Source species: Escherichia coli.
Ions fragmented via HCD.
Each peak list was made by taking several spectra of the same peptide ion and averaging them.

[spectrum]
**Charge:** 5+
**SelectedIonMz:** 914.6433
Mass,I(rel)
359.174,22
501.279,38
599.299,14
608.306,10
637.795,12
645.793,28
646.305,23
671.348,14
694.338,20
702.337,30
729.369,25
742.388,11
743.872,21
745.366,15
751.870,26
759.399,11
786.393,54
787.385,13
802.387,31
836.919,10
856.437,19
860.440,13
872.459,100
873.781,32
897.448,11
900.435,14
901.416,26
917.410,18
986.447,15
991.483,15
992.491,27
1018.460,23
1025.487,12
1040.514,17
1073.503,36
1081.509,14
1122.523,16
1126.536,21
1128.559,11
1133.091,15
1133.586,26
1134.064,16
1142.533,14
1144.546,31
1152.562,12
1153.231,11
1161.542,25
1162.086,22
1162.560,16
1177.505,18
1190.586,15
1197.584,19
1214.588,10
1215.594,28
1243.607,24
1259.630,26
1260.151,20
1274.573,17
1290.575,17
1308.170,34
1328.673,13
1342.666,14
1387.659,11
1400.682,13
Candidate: LIDYHVASGTSAIVSVGTTGESATLNHDEHADVVMMTLDLADGR (prob. 0.60)
Explained peaks:
1073.503 → b22^2+
1144.546 → b11
1215.594 → b12
646.305 → y6
1126.536 → y20^2+
1197.584 → b12-H2O
1122.523 → y10
745.366 → y14-NH3^2+
991.483 → y9
599.299 → b12-H2O^2+
1142.533 → y33^3+
860.440 → y8
1328.673 → b13
742.388 → y7-NH3
759.399 → y7
608.306 → b12^2+